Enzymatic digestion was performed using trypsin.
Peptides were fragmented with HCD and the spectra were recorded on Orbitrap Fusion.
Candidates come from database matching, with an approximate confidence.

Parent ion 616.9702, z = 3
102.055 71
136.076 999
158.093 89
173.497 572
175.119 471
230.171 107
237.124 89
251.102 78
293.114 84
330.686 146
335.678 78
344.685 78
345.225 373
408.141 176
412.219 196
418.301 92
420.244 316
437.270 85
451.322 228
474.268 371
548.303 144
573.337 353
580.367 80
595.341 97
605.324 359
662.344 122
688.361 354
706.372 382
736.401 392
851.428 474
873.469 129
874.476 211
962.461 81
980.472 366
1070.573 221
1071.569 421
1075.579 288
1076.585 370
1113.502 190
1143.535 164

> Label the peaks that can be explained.
175.119: y1; 345.225: y3; 474.268: y4; 573.337: y5; 736.401: y6; 851.428: y7; 980.472: y8; 1143.535: y9; 420.244: b1; 548.303: b2; 605.324: b3; 706.372: b4; 1113.502: b7; 158.093: y1-NH3; 962.461: y8-H2O; 688.361: b4-H2O; 293.114: internal YE; 408.141: internal YED; 102.055: immonium E; 136.076: immonium Y

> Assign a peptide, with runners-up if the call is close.
1. [+304.2071]-DQGTYEDYVEGLR (near certain, 99%)

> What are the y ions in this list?
y1, y3, y4, y5, y6, y7, y8 and y9.

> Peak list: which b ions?
b1, b2, b3, b4 and b7.

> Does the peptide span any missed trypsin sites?
No missed cleavages.

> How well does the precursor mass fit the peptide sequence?
From the calculated m/z, 616.9693, an error of +1.4 ppm follows.